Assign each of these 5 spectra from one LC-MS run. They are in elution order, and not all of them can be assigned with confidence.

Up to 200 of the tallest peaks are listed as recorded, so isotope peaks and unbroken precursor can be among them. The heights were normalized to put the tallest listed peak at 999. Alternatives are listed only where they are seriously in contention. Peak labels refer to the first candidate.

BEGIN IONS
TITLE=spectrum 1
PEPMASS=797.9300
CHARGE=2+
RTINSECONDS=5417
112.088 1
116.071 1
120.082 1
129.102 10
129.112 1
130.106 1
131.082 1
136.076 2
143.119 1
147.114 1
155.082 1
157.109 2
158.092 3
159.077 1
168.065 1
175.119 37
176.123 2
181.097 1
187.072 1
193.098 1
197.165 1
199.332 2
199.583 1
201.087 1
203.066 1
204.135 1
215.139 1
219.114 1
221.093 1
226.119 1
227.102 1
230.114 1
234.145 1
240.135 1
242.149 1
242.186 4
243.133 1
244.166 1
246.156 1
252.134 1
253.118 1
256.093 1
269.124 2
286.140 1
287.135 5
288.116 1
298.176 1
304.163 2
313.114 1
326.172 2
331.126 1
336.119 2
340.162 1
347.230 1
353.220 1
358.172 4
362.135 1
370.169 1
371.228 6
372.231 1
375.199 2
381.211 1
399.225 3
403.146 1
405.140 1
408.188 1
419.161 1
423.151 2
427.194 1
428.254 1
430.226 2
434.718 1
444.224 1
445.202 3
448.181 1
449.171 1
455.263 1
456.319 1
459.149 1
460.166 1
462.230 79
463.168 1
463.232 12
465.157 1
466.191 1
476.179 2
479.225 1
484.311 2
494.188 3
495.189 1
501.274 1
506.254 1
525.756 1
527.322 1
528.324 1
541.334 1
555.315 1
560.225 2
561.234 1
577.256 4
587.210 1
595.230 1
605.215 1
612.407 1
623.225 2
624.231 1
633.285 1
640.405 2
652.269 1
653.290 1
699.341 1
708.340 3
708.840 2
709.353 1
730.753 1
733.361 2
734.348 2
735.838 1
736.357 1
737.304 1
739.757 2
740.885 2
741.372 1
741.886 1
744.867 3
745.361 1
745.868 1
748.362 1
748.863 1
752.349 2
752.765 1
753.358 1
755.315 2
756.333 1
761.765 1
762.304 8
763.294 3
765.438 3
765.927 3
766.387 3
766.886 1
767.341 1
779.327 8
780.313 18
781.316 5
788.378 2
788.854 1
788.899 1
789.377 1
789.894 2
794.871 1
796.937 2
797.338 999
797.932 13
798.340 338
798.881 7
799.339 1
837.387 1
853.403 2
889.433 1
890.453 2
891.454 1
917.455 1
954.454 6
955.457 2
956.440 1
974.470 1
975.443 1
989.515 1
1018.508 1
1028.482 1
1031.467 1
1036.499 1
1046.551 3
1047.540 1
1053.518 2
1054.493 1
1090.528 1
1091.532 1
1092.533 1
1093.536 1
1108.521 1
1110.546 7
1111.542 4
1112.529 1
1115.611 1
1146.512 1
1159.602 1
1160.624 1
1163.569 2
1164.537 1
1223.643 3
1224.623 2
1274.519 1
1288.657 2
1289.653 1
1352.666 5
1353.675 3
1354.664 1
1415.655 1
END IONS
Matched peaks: 112.088 R-NH3 immonium; 129.112 R immonium; 157.109 y1-H2O; 158.092 y1-NH3; 175.119 y1; 176.123 y1 iso1; 242.186 b2; 287.135 y2-NH3; 304.163 y2; 353.220 b3-H2O; 371.228 b3; 372.231 b3 iso1; 399.225 int. EIGV; 456.319 a4; 484.311 b4; 506.254 y4; 541.334 b5; 612.407 a6; 640.405 b6; 653.290 y5; 734.348 y6-H2O; 740.885 y13++; 752.349 y6; 753.358 y6 iso1; 853.403 y7; 890.453 y8-CH4SO; 891.454 y8-CH4SO iso1; 954.454 y8; 955.457 y8 iso1; 1036.499 y9-NH3; 1046.551 y10-CH4SO; 1053.518 y9; 1092.533 y10-H2O; 1093.536 y10-H2O iso1; 1110.546 y10; 1111.542 y10 iso1; 1352.666 y12; 1353.675 y12 iso1
Call: LKEIGVTTVM[Oxidation]TTER picked at isotope +1
Chance of being right: 0.99
Matched intensity: 7%
Neutral mass: 1593.845 Da (M+1 peak)
Order taken from the database: none

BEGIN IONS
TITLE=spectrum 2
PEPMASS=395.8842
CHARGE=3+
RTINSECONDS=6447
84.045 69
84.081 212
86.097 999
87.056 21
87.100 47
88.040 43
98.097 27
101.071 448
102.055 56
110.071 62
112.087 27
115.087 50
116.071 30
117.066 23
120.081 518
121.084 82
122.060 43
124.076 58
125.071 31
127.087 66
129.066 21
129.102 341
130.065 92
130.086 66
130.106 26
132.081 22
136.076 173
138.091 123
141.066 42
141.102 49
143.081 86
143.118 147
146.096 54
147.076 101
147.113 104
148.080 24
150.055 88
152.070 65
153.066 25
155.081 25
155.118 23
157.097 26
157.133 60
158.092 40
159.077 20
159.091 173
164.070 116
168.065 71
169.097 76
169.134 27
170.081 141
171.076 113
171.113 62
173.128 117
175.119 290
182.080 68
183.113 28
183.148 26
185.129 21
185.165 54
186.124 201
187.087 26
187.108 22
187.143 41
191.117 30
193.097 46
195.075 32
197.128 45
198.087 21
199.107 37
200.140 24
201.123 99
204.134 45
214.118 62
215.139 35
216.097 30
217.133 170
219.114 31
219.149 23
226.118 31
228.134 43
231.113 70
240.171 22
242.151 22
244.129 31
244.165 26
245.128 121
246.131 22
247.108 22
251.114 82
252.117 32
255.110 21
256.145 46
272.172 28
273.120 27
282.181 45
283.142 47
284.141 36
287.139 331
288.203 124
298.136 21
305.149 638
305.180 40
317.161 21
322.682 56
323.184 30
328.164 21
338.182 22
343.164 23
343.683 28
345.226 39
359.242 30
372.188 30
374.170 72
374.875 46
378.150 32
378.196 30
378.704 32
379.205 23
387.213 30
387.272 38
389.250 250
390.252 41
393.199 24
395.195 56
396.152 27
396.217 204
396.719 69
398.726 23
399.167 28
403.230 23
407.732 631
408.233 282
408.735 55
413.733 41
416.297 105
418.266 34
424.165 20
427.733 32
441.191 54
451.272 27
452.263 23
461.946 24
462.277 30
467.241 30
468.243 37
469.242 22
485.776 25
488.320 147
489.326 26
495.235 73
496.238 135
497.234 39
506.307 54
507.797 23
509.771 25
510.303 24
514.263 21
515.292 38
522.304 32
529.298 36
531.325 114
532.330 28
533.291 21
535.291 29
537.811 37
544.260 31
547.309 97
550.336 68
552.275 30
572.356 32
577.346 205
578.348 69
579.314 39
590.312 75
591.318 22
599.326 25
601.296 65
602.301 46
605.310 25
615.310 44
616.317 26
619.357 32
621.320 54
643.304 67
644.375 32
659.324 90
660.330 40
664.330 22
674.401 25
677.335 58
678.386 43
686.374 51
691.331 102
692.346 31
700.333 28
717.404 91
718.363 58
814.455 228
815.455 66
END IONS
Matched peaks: 84.081 K-NH3 immonium; 86.097 L/I immonium; 87.100 L/I immonium iso1; 88.040 D immonium; 101.071 a1; 112.087 R-NH3 immonium; 129.066 b1; 129.102 y1-H2O; 130.086 y1-NH3; 130.106 y1-H2O iso1; 147.113 y1; 159.091 W immonium; 198.087 b2-H2O; 200.140 y3-NH3++; 216.097 b2; 226.118 int. SGV-H2O; 244.129 int. SGV; 255.110 b3-H2O; 273.120 b3; 305.180 y7+++; 372.188 b4; 398.726 y6-H2O++; 399.167 int. PWD; 407.732 y6++; 408.233 y6++ iso1; 408.735 y6++ iso2; 416.297 y3; 485.776 y8++; 529.298 y9++; 531.325 y4; 532.330 y4 iso1; 717.404 y5; 814.455 y6; 815.455 y6 iso1
Call: [Carbamidomethyl]-ASGVPWDLRK
Chance of being right: 0.60
Neutral mass: 1184.631 Da

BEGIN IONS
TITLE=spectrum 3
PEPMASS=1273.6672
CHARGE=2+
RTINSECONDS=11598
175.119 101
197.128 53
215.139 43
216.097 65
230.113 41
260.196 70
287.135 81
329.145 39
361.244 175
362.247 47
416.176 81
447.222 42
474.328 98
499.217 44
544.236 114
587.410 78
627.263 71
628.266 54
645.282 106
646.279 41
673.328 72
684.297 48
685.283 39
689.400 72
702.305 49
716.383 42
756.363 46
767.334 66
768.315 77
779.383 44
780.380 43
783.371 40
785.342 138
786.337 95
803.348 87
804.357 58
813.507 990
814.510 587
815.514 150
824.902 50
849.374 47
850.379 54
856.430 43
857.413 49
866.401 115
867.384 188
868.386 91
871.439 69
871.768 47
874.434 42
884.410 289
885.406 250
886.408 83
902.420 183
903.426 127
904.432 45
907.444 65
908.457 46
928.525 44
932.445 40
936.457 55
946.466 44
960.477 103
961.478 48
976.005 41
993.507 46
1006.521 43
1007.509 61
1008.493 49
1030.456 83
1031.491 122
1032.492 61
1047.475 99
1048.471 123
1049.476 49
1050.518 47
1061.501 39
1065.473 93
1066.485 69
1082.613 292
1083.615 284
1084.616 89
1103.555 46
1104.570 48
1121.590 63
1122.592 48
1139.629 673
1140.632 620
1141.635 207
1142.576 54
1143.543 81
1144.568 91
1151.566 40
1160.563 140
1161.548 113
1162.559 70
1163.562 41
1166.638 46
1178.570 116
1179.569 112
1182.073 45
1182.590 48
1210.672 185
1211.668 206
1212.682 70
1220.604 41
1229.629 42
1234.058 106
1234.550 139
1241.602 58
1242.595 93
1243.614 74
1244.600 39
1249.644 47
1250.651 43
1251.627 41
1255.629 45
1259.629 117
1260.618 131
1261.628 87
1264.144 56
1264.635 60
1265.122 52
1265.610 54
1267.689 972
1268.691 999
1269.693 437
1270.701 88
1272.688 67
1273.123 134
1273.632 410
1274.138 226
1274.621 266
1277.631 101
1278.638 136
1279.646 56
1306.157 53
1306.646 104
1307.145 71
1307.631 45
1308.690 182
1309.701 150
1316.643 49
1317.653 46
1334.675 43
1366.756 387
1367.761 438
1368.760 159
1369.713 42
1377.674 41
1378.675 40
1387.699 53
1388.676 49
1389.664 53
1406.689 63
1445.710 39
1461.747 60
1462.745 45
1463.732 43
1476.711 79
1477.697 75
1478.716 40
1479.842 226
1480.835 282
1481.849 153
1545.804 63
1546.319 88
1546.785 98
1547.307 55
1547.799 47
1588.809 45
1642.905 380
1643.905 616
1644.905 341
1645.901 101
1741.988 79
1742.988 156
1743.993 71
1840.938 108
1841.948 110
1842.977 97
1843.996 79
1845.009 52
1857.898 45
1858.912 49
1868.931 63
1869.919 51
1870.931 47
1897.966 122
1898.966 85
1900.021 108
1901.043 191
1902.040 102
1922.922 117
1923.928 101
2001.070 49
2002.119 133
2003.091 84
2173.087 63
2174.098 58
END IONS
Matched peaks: 197.128 int. LT-H2O; 215.139 int. LT; 216.097 b2; 230.113 int. QT; 260.196 y2; 287.135 b3; 329.145 int. AEQ; 361.244 y3; 362.247 y3 iso1; 416.176 b4; 474.328 y4; 544.236 b5; 587.410 y5; 645.282 b6; 646.279 b6 iso1; 684.297 b7-H2O; 685.283 b7-NH3; 702.305 b7; 785.342 b8-H2O; 803.348 b8; 804.357 b8 iso1; 813.507 y7; 814.510 y7 iso1; 815.514 y7 iso2; 884.410 b9-H2O; 885.406 b9-H2O iso1; 886.408 b9-H2O iso2; 902.420 b9; 903.426 b9 iso1; 904.432 b9 iso2; 928.525 y8; 1047.475 b10-H2O; 1048.471 b10-H2O iso1; 1049.476 b10-H2O iso2; 1065.473 b10; 1066.485 b10 iso1; 1082.613 y10; 1083.615 y10 iso1; 1084.616 y10 iso2; 1139.629 y11; 1140.632 y11 iso1; 1141.635 y11 iso2; 1160.563 b11-H2O; 1161.548 b11-NH3; 1162.559 b11-NH3 iso1; 1163.562 b11-NH3 iso2; 1178.570 b11; 1179.569 b11 iso1; 1210.672 y12; 1211.668 y12 iso1; 1212.682 y12 iso2; 1249.644 a12; 1250.651 a12 iso1; 1259.629 b12-H2O; 1260.618 b12-NH3; 1261.628 b12-NH3 iso1; 1264.144 precursor-NH3++; 1267.689 y13; 1268.691 y13 iso1; 1269.693 y13 iso2; 1270.701 y13 iso3; 1277.631 b12; 1278.638 b12 iso1; 1279.646 b12 iso2; 1316.643 b13-H2O; 1317.653 b13-H2O iso1; 1366.756 y14; 1367.761 y14 iso1; 1368.760 y14 iso2; 1387.699 b14-H2O; 1388.676 b14-NH3; 1479.842 y15; 1480.835 y15 iso1; 1481.849 y15 iso2; 1642.905 y16; 1643.905 y16 iso1; 1644.905 y16 iso2; 1645.901 y16 iso3; 1741.988 y17; 1742.988 y17 iso1; 1743.993 y17 iso2; 1900.021 y19; 2001.070 y20
Call: TNAEQTGTVYLVGAGPGDPELLTLK picked at isotope +2
Chance of being right: 0.99
Matched intensity: 63%
Neutral mass: 2545.320 Da (M+2 peak)
Order taken from the database: T1-N2, P16-G17, P19-E20, L24-K25

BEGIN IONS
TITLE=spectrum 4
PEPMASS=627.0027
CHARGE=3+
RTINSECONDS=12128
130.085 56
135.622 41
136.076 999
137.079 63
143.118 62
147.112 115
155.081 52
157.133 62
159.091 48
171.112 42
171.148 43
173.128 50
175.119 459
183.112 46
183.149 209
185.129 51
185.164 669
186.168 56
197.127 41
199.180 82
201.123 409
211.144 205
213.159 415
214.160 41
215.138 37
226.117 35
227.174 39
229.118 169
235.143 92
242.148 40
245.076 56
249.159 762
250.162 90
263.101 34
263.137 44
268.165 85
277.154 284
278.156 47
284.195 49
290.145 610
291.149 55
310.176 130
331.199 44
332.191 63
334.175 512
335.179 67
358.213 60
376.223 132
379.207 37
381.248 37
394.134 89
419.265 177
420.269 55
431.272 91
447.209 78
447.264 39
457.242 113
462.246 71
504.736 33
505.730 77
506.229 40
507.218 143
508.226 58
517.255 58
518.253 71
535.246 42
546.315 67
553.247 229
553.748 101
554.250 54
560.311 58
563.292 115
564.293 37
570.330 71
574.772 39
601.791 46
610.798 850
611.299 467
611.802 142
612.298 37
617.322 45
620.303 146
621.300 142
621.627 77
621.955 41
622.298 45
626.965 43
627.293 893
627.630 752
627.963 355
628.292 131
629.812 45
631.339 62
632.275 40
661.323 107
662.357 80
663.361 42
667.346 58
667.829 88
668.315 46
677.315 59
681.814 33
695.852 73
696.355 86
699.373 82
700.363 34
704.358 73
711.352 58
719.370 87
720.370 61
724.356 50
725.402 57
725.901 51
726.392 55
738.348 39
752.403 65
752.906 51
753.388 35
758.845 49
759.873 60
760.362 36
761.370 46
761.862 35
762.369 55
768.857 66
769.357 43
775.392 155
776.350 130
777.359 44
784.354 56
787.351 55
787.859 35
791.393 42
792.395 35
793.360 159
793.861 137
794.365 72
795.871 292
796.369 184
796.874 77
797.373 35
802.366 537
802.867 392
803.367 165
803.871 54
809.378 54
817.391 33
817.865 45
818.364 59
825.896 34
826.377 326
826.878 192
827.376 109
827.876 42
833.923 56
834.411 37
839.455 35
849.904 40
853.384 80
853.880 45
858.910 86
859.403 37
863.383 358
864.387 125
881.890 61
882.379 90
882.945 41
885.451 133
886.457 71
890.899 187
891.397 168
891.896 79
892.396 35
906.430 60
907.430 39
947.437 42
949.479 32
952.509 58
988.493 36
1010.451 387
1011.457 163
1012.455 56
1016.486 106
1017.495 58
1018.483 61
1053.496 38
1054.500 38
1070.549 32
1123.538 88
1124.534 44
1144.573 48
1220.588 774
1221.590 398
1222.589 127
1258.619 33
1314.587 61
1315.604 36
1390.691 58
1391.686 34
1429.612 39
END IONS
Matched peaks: 136.076 Y immonium; 137.079 Y immonium iso1; 175.119 y1; 185.164 a2; 186.168 a2 iso1; 213.159 b2; 268.165 int. GLP; 284.195 int. LGL; 334.175 int. YLG; 335.179 int. YLG iso1; 358.213 b3-H2O; 376.223 b3; 381.248 int. LGLP; 431.272 y3; 505.730 y8++; 506.229 y8++ iso1; 601.791 y10-H2O++; 610.798 y10++; 611.299 y10++ iso1; 611.802 y10++ iso2; 661.323 y5; 667.346 y11++; 695.852 y12++; 696.355 y12++ iso1; 776.350 y6; 777.359 y6 iso1; 833.923 y14++; 863.383 y7; 864.387 y7 iso1; 1010.451 y8; 1011.457 y8 iso1; 1012.455 y8 iso2; 1123.538 y9; 1124.534 y9 iso1; 1220.588 y10; 1221.590 y10 iso1; 1222.589 y10 iso2; 1390.691 y12; 1391.686 y12 iso1
Call: IVYLGLPLFSDDDAK[Carbamidomethyl]R
Chance of being right: 0.70
Neutral mass: 1877.986 Da

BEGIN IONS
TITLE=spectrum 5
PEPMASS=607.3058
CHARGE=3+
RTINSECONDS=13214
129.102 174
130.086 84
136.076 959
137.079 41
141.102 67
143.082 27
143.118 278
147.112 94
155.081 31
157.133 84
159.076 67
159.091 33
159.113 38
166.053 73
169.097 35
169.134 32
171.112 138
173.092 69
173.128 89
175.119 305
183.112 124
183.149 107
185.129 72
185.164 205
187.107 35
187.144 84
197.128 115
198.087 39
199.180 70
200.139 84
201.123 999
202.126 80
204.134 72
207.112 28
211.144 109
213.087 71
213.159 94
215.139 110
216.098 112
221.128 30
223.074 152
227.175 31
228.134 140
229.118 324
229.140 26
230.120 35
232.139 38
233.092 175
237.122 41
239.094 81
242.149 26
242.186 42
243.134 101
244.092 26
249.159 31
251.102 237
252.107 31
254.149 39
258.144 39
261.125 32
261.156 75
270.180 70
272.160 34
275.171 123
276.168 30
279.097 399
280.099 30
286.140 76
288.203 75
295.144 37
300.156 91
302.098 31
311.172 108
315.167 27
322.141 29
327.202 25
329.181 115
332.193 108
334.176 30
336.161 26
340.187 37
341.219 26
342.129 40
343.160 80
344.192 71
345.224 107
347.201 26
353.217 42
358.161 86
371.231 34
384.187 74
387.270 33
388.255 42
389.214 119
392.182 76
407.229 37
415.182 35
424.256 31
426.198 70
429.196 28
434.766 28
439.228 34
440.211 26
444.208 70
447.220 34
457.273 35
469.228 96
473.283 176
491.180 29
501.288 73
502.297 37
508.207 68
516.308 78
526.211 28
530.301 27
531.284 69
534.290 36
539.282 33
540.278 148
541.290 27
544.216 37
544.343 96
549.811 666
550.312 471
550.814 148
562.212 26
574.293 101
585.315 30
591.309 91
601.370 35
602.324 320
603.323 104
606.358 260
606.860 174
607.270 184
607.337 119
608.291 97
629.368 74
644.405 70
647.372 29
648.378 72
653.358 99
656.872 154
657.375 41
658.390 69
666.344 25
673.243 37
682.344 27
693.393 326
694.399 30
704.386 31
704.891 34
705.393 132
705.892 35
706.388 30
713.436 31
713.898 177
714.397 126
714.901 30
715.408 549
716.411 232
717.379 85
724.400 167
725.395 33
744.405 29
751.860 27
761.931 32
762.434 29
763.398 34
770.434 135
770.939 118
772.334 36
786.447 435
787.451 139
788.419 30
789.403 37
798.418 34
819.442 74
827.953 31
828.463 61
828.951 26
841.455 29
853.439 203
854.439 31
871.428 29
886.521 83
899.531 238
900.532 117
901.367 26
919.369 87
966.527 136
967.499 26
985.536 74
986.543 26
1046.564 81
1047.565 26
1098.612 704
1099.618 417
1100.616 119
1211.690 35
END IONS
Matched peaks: 175.119 y1; 201.123 a2; 202.126 a2 iso1; 229.118 b2; 230.120 b2 iso1; 288.203 y2; 302.098 int. ADD; 345.224 y3; 358.161 b3; 415.182 int. ADDL; 429.196 b4; 473.283 y4; 491.180 int. DDLM[Oxidation]; 526.211 b5-H2O; 602.324 y5; 603.323 y5 iso1; 715.408 y6; 716.411 y6 iso1; 772.334 b7; 786.447 y7; 787.451 y7 iso1; 899.531 y8; 900.532 y8 iso1; 901.367 b8-H2O; 919.369 b8; 1046.564 y9; 1047.565 y9 iso1
Call: DLEADDLM[Oxidation]LALEQGLR picked at isotope +2
Chance of being right: 0.99
Matched intensity: 23%
Neutral mass: 1818.896 Da (M+2 peak)
Order taken from the database: D1-L2, D5-L7

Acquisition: The study examines how naturally resistant marine Synechococcus cyanobacteria resist infection by specialist and generalist cyanophages, and whether resistance acts outside the cell (blocking entry) or inside it (arrest during infection). Proteomics was run on cyanobacterial cultures infected with cyanophages, plus an uninfected culture. Recorded for this sample: organism: Synechococcus; treatment: uninfected. Digested with trypsin. Fragmentation by HCD; spectra measured on Q Exactive.